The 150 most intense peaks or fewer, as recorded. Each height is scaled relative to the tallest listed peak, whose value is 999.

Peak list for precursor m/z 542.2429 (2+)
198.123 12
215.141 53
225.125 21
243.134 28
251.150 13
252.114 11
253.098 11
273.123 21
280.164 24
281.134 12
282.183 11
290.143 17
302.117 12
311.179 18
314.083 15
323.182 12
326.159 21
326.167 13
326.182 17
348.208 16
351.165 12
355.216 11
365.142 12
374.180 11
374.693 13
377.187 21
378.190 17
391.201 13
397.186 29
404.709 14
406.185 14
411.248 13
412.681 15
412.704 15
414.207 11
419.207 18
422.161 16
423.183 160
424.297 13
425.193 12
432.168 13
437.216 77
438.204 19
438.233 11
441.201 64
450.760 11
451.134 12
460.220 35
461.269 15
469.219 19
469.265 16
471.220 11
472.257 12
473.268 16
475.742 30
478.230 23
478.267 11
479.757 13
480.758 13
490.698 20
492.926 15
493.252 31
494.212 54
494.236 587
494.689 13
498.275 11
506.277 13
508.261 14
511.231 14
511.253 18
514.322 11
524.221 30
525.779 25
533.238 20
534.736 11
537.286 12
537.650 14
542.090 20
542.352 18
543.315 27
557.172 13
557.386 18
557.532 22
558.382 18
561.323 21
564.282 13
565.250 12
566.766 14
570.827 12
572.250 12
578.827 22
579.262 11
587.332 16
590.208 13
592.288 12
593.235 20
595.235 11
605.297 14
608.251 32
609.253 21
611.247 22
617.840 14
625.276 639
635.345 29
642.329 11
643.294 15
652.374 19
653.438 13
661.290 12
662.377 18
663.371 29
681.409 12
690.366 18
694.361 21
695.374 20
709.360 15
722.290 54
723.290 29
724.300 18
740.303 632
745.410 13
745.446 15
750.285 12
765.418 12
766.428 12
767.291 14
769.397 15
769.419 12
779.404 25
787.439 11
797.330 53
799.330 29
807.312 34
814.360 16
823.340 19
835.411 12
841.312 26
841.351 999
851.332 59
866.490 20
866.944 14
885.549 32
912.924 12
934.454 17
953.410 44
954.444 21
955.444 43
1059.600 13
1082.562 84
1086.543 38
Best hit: ELTDMGFDR (0.99)
Elemental formula: C45H70N12O17S; Calculated monoisotopic mass: 1082.4703 Da; Bonds covered: 6 of 8; Neutral mass: 1082.471 Da
Assignments: 215.141 a2, 225.125 b2-H2O, 243.134 b2, 290.143 y2, 326.167 b3-H2O, 419.207 y3-H2O, 437.216 y3, 441.201 b4-H2O, 494.236 y4, 533.238 parent-H2O²⁺, 608.251 y5-NH3, 609.253 y5-NH3 M+1, 625.276 y5, 722.290 y6-H2O, 723.290 y6-H2O M+1, 740.303 y6, 823.340 y7-H2O, 841.351 y7

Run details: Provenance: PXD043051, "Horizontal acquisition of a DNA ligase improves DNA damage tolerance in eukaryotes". Species of origin: Adineta vaga. Recorded for this sample: material: whole animal soluble protein extract. Digestion protease: trypsin. Mass spectrometer: timsTOF Pro.